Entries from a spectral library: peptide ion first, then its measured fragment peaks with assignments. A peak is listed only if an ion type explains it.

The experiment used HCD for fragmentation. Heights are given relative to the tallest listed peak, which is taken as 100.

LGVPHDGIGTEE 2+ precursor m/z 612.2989
86.097/61 = Imm-L/I; 102.055/50 = Imm-E; 130.050/25 = y1-H2O; 141.066/4 = internal-GT-H2O; 148.060/96 = y1; 159.076/4 = internal-GT;
171.113/38 = b2; 203.103/2 = internal-TE-CO; 207.122/3 = internal-PH-CO; 213.086/8 = internal-TE-H2O; 231.097/19 = internal-TE; 235.118/8 = internal-PH;
259.092/97 = y2-H2O; 270.108/10 = internal-GTE-H2O; 270.181/23 = b3; 277.103/27 = y2; 288.119/8 = internal-GTE; 350.146/13 = internal-PHD;
378.151/10 = y3; 407.167/3 = internal-PHDG; 417.161/11 = y4-H2O; 435.175/10 = y4; 465.246/12 = b10-H2O(2+); 468.706/8 = y9-H2O(2+);
474.249/7 = b10(2+); 477.713/10 = y9(2+); 504.293/7 = b5; 520.251/23 = internal-PHDGI; 527.244/4 = y10(2+); 529.766/13 = b11-H2O(2+);
538.773/5 = b11(2+); 577.271/5 = internal-PHDGIG; 603.294/8 = precursor-H2O(2+); 605.278/3 = y6; 619.316/11 = b6; 658.326/3 = b7-H2O;
676.337/12 = b7; 720.297/3 = y7; 761.432/4 = a8; 789.432/41 = b8; 846.448/25 = b9; 857.359/8 = y8;
929.479/36 = b10-H2O; 936.399/19 = y9-H2O; 947.492/43 = b10; 954.414/100 = y9; 1053.478/4 = y10; 1058.521/11 = b11-H2O;
1076.531/29 = b11; 1110.509/20 = y11
Match confidence: 99%

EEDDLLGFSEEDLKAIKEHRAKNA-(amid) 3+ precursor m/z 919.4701
229.116/1 = internal-DL; 231.097/3 = a2; 241.081/6 = b2-H2O; 259.091/3 = b2; 344.144/2 = internal-DDL; 356.108/7 = b3-H2O;
360.105/2 = internal-EDD; 457.227/2 = internal-DDLL; 471.136/19 = b4-H2O; 473.188/2 = internal-EDDL; 476.780/2 = y8(2+); 489.145/8 = b4;
574.232/7 = a5; 584.222/13 = b5-H2O; 602.230/14 = b5; 687.316/3 = a6; 695.400/2 = y6; 697.311/3 = b6-H2O;
715.316/6 = b6; 811.462/2 = y14(2+); 824.444/2 = y7; 875.977/2 = y15(2+); 913.468/10 = precursor-H2O(3+); 952.531/2 = y8;
993.034/16 = y17(2+); 1013.038/7 = y18-NH3(2+); 1021.542/100 = y18(2+); 1078.082/39 = y19(2+); 1134.622/8 = y20(2+); 1136.664/3 = y10;
1192.135/3 = y21(2+); 1192.636/7 = y21(2+) iso1; 1249.648/7 = y22(2+)
Match confidence: 99%

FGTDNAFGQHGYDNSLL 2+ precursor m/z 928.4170
173.128/25 = internal-SL-CO; 201.123/18 = internal-SL; 202.082/8 = internal-NS; 205.097/40 = b2; 230.077/17 = internal-DN; 245.186/39 = y2;
306.144/11 = b3; 403.160/16 = b4-H2O; 421.171/46 = b4; 517.206/8 = b5-H2O; 518.186/34 = b5-NH3; 535.213/19 = b5;
588.239/18 = b6-H2O; 589.225/48 = b6-NH3; 606.248/29 = b6; 705.789/21 = b13(2+); 736.293/19 = b7-NH3; 753.321/21 = b7;
762.812/27 = b14(2+); 792.325/9 = b8-H2O; 797.320/86 = b15-H2O(2+); 797.818/100 = b15-NH3(2+); 806.325/70 = b15(2+); 853.864/8 = b16-H2O(2+);
854.361/31 = b16-NH3(2+); 862.869/8 = b16(2+); 863.363/9 = b16(2+) iso1; 918.430/28 = y8; 919.904/22 = precursor-NH3(2+); 1075.458/24 = b10;
1103.506/63 = y10; 1132.464/10 = b11; 1233.548/15 = y11-NH3; 1250.576/75 = y11; 1295.547/26 = b12; 1304.590/9 = y12-NH3;
1321.614/32 = y12; 1410.576/34 = b13; 1435.650/18 = y13; 1524.604/23 = b14; 1550.670/8 = y14; 1593.647/9 = b15-H2O;
1594.617/24 = b15-NH3; 1611.656/22 = b15
Match confidence: 99%

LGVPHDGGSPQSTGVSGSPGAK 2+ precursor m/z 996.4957
200.140/1 = y2-H2O; 235.120/3 = internal-PH; 350.147/3 = internal-PHD; 372.224/20 = y4; 449.217/2 = internal-VPHD; 504.294/3 = b5;
516.279/3 = y6; 551.222/5 = internal-PHDGGS; 603.315/6 = y7; 619.323/9 = b6; 733.368/2 = b8; 759.400/5 = y9;
820.393/13 = b9; 852.903/9 = y19-H2O(2+); 861.903/100 = y19(2+); 911.450/5 = y20(2+); 939.943/3 = y21(2+); 947.474/2 = y11;
987.497/16 = precursor-H2O(2+); 1045.516/2 = b11; 1172.592/16 = y13; 1259.620/2 = y14; 1373.657/12 = y16; 1389.689/3 = b15;
1488.707/8 = y17; 1620.780/8 = b18; 1722.805/2 = y19
Match confidence: 99%